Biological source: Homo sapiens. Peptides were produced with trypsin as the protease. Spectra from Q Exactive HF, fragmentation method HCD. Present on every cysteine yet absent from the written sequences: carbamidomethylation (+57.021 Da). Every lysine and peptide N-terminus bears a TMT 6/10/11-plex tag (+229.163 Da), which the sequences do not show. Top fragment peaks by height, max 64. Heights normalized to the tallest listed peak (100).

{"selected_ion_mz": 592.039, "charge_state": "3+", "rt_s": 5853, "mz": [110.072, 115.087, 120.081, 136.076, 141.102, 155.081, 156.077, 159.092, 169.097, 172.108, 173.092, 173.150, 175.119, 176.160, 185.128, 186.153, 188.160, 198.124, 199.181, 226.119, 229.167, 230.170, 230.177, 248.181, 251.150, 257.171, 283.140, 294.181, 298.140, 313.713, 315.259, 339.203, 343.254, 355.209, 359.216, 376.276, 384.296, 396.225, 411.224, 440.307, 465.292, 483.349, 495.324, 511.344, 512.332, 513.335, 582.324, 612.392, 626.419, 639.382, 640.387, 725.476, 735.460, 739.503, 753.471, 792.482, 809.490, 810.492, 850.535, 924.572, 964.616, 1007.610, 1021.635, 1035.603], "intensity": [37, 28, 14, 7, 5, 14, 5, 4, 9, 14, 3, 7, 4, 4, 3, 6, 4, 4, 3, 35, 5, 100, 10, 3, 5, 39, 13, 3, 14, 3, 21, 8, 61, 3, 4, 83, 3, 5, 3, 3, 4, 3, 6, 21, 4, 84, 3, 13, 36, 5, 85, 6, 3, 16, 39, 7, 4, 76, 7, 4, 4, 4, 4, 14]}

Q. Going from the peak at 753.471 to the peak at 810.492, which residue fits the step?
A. A difference of 57.021 is observed; it matches glycine (G), residue mass 57.021.

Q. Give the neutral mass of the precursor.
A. Taking the proton mass 1.00728 off the m/z and then multiplying by 3 gives 1773.095 Da.

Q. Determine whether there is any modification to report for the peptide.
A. Modifications to report: none.

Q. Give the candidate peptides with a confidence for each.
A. LPAELGPQLLHK
Chance of being right: 99%

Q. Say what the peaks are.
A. y1 = 376.276 | y2 = 513.335 | y2 2+ = 257.171 | y3 = 626.419 | y3 2+ = 313.713 | y4 = 739.503 | y6 = 964.616 | y7 = 1021.635 | b1 = 343.254 | b2 = 440.307 | b3 = 511.344 | b4 = 640.387 | b5 = 753.471 | b6 = 810.492 | b8 = 1035.603 | y2-H2O = 495.324 | y5-NH3 = 850.535 | b5-H2O = 735.460 | b6-H2O = 792.482 | a1 = 315.259 | a3 = 483.349 | a4 = 612.392 | a5 = 725.476 | a8 = 1007.610 | internal PA-CO = 141.102 | internal GP = 155.081 | internal PA = 169.097 | internal PQ-CO = 198.124 | internal PQ = 226.119 | internal LH = 251.150 | internal GPQ = 283.140 | internal PAE = 298.140 | internal PQL = 339.203 | internal LGPQ = 396.225 | internal PAEL = 411.224 | imm. H = 110.072 | cleaved tag = 230.170

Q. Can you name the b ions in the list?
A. b1, b2, b3, b4, b5, b6 and b8.

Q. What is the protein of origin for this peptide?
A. COMM domain-containing protein 8 (COMMD8, Q9NX08), residues 15 to 26.